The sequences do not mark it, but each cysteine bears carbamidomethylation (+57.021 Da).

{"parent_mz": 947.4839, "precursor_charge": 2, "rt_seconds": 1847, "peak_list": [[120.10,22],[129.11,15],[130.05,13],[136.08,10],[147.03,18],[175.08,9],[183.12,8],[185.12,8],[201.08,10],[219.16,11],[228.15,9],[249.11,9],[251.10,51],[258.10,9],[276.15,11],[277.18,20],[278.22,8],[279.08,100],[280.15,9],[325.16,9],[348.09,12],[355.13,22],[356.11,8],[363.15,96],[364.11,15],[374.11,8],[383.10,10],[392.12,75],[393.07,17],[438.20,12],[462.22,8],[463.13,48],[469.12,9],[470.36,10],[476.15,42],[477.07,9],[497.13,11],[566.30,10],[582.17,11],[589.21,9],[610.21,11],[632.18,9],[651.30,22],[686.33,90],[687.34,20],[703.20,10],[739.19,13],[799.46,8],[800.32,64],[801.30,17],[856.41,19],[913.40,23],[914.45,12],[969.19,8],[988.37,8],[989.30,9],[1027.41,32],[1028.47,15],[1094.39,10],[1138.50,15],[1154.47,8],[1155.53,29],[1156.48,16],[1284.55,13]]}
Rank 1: DYIAFEQNINPIISEK, secure
Modified residues: none
Formula: C86H132N20O28
Theoretical neutral mass: 1892.9520 Da
Precursor mass error: +0.7 ppm
Cleavages seen: 14 of 15
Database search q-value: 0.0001
From protein: Protein suppressor of forked (su(f), P25991)
Location: 190-205
Taxon: Drosophila melanogaster
Observed mass: 1892.953 Da
Order taken from the database: D1-Y2
Explained peaks: 279.08 b2; 363.15 y3; 686.33 y6; 392.12 b3; 800.32 y7; 251.10 a2; 463.13 b4; 476.15 y4; 1027.41 y9; 1155.53 y10; 913.40 y8; 120.10 F immonium; 687.34 y6 isotope; 147.03 y1; 801.30 y7 isotope; 393.07 b3 isotope; 1156.48 y10 isotope; 1138.50 y10-NH3; 1028.47 y9 isotope; 129.11 y1-H2O; 1284.55 y11; 739.19 b6; 914.45 y8 isotope; 582.17 a5; 610.21 b5; 276.15 y2; 136.08 Y immonium; 1094.39 b9; 258.10 y2-H2O; 477.07 y4 isotope; 589.21 y5; 374.11 b3-H2O; 799.46 y14-H2O++

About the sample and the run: Organisms in this study: Drosophila melanogaster and Homo sapiens. Experimental condition: strain: S2. Protease used: trypsin. Analysis was carried out on Orbitrap Fusion. Fragments were measured at unit resolution, so match them within 0.5 m/z.